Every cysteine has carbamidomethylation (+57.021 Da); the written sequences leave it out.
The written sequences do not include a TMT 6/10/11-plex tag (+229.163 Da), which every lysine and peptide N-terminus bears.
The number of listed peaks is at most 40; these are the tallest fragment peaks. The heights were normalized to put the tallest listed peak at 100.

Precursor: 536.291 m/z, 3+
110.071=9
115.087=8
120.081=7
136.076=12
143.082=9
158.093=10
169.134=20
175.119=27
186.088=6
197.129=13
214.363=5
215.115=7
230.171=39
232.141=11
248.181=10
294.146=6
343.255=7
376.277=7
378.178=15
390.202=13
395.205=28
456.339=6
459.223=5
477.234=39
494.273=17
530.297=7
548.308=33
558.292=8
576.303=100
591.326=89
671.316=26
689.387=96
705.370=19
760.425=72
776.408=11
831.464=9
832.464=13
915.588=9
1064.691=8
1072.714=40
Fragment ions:
internal-AA-CO	115.087
immonium Y	136.076
internal-AA	143.082
y1-NH3	158.093
internal-PV-CO	169.134
y1	175.119
internal-AN	186.088
internal-PV	197.129
y2-NH3	215.115
cleaved tag	230.171
y2	232.141
y3-NH3	378.178
b1	390.202
y3	395.205
b2-H2O	459.223
b2	477.234
y4	494.273
a3	548.308
b3-H2O	558.292
b3	576.303
y5	591.326
b4	689.387
y6	705.370
b5	760.425
y7	776.408
b6	831.464
Putative IDs: {"CSVLAAANPVYGR": 0.99}
Formula: C67[13C]4H116N19[15N]O20S; Calculated mass: 1605.8500 Da; Cleavages seen: 12 of 12; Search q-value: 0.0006; From protein: DNA replication licensing factor MCM3 (MCM3, P25205); Residues: 446-458; Organism: Homo sapiens; Neutral mass: 1605.851 Da

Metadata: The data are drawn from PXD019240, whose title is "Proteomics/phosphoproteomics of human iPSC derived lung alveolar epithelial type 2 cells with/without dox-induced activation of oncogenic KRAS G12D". Source organism: Homo sapiens. Sample details: strain: iPSC line with NKX2-1 GFP and SFTPC tdTomato reporters; material: iPSC-derived alveolar epithelial type 2 cells; genotype: doxycycline-inducible KRAS G12D in AAVS1; extract: whole proteome; tmt mix: doxycycline vs vehicle. The digestion used trypsin. Spectrometer: Q Exactive HF-X. Fragment m/z values are singly charged equivalents where a charge could be assigned, and as recorded otherwise.